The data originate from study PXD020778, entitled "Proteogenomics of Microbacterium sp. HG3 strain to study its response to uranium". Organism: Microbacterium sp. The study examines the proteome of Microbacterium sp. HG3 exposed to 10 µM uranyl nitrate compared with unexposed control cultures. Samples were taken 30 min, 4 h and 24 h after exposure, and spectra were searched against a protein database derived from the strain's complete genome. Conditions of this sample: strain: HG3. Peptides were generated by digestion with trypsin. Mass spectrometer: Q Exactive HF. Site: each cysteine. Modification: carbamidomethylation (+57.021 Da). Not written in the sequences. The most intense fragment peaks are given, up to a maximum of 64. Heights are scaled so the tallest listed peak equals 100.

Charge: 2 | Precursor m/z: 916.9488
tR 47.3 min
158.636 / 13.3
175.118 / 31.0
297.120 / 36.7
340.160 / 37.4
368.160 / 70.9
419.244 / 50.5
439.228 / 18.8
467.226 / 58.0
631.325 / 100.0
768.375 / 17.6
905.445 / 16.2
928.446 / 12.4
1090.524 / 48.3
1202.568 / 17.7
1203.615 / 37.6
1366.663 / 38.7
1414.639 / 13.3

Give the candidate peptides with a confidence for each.
[-17.0265]-QGAGAVYLNAHHPDIMR (99%)

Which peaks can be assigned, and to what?
y_1 175.118 | y_3 419.244 | y_5 631.325 | y_6 768.375 | y_7 905.445 | y_9 1090.524 | y_10 1203.615 | y_11 1366.663 | b_4 297.120 | b_5 368.160 | b_6 467.226 | b_10 928.446 | b_12 1202.568 | b_14 1414.639 | a_5 340.160 | a_6 439.228